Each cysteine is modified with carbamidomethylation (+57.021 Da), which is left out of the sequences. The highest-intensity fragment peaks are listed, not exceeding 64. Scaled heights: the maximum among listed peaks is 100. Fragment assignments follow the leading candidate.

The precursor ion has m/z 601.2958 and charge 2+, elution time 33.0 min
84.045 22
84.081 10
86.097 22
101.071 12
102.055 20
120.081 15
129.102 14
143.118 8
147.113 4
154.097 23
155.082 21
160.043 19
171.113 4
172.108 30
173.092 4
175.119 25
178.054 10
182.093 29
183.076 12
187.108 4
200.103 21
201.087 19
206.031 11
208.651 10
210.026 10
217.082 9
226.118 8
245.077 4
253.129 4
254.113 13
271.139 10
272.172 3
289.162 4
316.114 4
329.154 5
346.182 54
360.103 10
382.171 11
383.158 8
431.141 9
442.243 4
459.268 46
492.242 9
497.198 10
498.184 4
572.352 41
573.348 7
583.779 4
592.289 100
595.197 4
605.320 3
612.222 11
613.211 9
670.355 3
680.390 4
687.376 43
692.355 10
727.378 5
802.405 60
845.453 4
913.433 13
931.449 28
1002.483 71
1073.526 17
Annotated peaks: immonium E-H2O at 84.045, immonium L/I at 86.097, a1 at 101.071, immonium E at 102.055, internal-LG-CO at 143.118, internal-LG at 171.113, a2 at 172.108, internal-AE-CO at 173.092, y1 at 175.119, b2-H2O at 182.093, b2-NH3 at 183.076, b2 at 200.103, internal-AE at 201.087, internal-ED-CO at 217.082, internal-ED at 245.077, b3-H2O at 253.129, b3-NH3 at 254.113, b3 at 271.139, y2 at 289.162, internal-AED at 316.114, y3-NH3 at 329.154, y3 at 346.182, internal-EDD at 360.103, b4-H2O at 382.171, b4-NH3 at 383.158, internal-AEDD at 431.141, y4-NH3 at 442.243, y4 at 459.268, b5-H2O at 497.198, b5-NH3 at 498.184, y5 at 572.352, precursor-H2O 2+ at 592.289, b6-H2O at 612.222, b6-NH3 at 613.211, y6-NH3 at 670.355, y6 at 687.376, y7 at 802.405, b9 at 913.433, y8 at 931.449, y9 at 1002.483, y10 at 1073.526
Sequence: QAAEDDLLGNR
Match probability: 0.99
Formula: C48H80N16O20
Error: +3.0 ppm
Matched intensity: 80%
Cleavages seen: 10 of 10
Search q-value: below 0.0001
Source protein: ATP-dependent DNA helicase RecQ (RAM_34350, A0A9R0UC25)
Taxon: Amycolatopsis mediterranei
Measured neutral mass: 1200.577 Da
Residues whose order the peaks leave open: none

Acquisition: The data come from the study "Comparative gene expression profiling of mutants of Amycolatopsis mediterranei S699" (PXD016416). Organism of origin: Amycolatopsis mediterranei S699. Sample conditions: material: cells. Protease: trypsin. Instrument of acquisition: Q Exactive.